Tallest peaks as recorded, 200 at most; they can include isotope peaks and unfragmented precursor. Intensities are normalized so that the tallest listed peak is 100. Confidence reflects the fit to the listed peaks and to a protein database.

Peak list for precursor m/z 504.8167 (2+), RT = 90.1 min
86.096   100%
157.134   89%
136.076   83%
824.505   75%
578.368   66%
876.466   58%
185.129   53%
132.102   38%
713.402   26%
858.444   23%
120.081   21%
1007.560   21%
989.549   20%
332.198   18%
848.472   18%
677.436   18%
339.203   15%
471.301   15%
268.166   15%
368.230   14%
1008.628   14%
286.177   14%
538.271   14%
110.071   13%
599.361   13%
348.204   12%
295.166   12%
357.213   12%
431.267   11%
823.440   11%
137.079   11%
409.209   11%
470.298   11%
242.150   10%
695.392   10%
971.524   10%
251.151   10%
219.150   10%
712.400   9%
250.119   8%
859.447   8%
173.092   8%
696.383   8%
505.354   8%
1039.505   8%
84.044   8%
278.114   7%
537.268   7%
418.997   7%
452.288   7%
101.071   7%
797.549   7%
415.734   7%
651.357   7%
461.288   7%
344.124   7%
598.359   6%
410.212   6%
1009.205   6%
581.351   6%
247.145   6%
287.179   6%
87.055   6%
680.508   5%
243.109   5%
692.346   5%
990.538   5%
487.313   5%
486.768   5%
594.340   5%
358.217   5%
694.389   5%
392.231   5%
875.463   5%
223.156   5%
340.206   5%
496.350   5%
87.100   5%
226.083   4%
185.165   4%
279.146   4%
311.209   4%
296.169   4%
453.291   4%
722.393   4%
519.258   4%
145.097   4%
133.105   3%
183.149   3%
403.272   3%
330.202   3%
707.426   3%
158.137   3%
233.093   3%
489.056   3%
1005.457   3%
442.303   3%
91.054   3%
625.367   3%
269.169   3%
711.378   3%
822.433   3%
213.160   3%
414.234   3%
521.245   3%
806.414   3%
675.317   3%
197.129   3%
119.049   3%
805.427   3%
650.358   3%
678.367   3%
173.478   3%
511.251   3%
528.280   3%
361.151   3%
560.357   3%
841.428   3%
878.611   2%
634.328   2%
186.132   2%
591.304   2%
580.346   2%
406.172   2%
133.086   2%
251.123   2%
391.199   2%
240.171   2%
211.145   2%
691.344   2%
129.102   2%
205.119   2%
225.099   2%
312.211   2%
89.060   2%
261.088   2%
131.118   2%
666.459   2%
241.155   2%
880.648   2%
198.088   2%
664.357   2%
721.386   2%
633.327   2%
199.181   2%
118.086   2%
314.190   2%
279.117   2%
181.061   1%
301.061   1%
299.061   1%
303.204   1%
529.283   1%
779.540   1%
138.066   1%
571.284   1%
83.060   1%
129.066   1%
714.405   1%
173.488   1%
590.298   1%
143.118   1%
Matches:
  AIFVPIHLV (highly likely)
Modifications: none | Calculated mass: 1007.6168 Da | Precursor mass error: +2.0 ppm | Cleavages seen: 5 of 8 | Protein match: Uncharacterized protein C15orf39 (C15orf39, Q6ZRI6) | Organism: Homo sapiens | Residues the ladder does not order: A1-I2, P5-I6, H7-L8
Peak identities: Imm-L/I = 86.096, Imm-L/I isotope = 87.100, Imm-H = 110.071, y1 = 118.086, Imm-F = 120.081, a2 = 157.134, a2 isotope = 158.137, b2 = 185.129, b2 isotope = 186.132, y2-H2O = 213.160, b3-H2O = 314.190, b3 = 332.198, internal-PIH = 348.204, y3 = 368.230, a4 = 403.272, b4 = 431.267, internal-PIHL = 461.288, y5 = 578.368, y6 = 677.436, y7 = 824.505, precursor = 1008.628
Further peaks fit a co-eluting peptide: ALTALQNYL (2+, m/z 503.78): y1 = 132.102, b3 = 286.177, y2 = 295.166, b4 = 357.213, y3 = 409.209, b5 = 470.298, y4 = 537.268, b6 = 598.359, b7 = 712.400, y6 = 721.386, y7 = 822.433, b8 = 875.463

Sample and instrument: The sample originates from Homo sapiens. The sample: run type: fraction series; strain: SK-N-MC expressing HLA-A*02:01; material: cells; health: Ewing sarcoma; treatment: untreated; extract: HLA class I peptides (bb7.2 immunoprecipitation); fraction: 9. The peptides went into the measurement without being digested by a protease. For these measurements the instrument was Orbitrap Fusion.